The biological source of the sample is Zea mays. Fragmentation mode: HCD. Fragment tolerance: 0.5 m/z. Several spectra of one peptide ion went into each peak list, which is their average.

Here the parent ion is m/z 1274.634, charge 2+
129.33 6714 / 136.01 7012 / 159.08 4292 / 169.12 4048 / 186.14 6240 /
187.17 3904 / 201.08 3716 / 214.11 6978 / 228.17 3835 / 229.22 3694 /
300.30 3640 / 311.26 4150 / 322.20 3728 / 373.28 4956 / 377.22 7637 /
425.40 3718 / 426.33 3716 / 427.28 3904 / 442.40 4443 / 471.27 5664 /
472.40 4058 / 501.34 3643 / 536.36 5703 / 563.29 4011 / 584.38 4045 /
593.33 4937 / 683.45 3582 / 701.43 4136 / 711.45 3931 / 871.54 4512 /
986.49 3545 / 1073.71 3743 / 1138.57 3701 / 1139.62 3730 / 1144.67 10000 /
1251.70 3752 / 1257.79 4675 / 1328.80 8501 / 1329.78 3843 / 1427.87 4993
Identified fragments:
  373.28 y3
  536.36 y4
  683.45 y5
  871.54 y7
  986.49 y8
  1073.71 y9
  1144.67 y10
  1257.79 y11
  1328.80 y12
  1427.87 y13
  214.11 b2
  377.22 b3
  563.29 b4
  186.14 a2
  136.01 imm Y
  159.08 imm W
  1329.78 y12 iso1
Interpretation: NVYWADSGDLVAIASDTSFYILK
Probability correct: 0.99
PTMs: none
Residues whose order the peaks leave open: N1-V2, A5-L10, T17-S18, I21-K23